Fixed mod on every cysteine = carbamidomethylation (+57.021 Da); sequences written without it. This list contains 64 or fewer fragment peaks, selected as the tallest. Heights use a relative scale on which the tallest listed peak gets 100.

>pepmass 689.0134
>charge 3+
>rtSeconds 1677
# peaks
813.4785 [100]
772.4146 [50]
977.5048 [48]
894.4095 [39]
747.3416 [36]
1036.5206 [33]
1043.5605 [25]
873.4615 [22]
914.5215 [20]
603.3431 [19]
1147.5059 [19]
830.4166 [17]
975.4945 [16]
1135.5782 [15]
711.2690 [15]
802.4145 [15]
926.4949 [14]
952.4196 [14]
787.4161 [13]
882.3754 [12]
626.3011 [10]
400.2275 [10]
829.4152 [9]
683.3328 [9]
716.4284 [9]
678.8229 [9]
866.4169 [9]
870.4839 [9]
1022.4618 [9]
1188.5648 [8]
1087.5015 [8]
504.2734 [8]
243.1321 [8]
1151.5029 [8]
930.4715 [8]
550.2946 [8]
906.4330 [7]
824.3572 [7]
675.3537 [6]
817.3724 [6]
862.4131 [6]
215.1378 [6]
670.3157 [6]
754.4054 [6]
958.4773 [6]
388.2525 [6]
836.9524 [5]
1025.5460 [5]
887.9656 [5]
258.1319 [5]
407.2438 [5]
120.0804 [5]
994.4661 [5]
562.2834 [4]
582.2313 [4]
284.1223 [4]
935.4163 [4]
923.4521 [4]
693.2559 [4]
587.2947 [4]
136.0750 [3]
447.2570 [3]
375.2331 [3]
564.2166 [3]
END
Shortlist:
#1 RM[Oxidation]IGTDGFQETPIVEVTR: confident
Mods: oxidation on M2; Molecular formula: C88H145N25O30S; Intensity explained: 41%; Bond coverage: 9 of 17; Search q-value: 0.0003; From protein: Acetolactate synthase (PPAR00522_LOCUS22260, A0A7S0YXN6); Measured neutral mass: 2064.018 Da; Order taken from the database: R1-G7, V16-R18
Peak annotations: 120.0804: imm(F), 375.2331: y3, 407.2438: y7++, 504.2734: y4, 603.3431: y5, 683.3328: precursor-NH3+++, 716.4284: y6, 747.3416: b7, 813.4785: y7, 830.4166: b8-CH4SO, 866.4169: a8, 894.4095: b8, 914.5215: y8, 994.4661: a9, 1022.4618: b9, 1025.5460: y9-H2O, 1043.5605: y9, 1151.5029: b10, 1188.5648: b11-CH4SO

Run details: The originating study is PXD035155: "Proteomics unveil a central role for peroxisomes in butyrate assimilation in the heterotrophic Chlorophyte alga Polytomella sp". The sample under study is from Polytomella sp. SAG 198.80. Sample details: strain: SAG 198.80; material: cells; medium: HAP medium with acetate (1 gC/L); time: exponential growth phase. The digest was prepared with trypsin. Instrument: Q Exactive HF.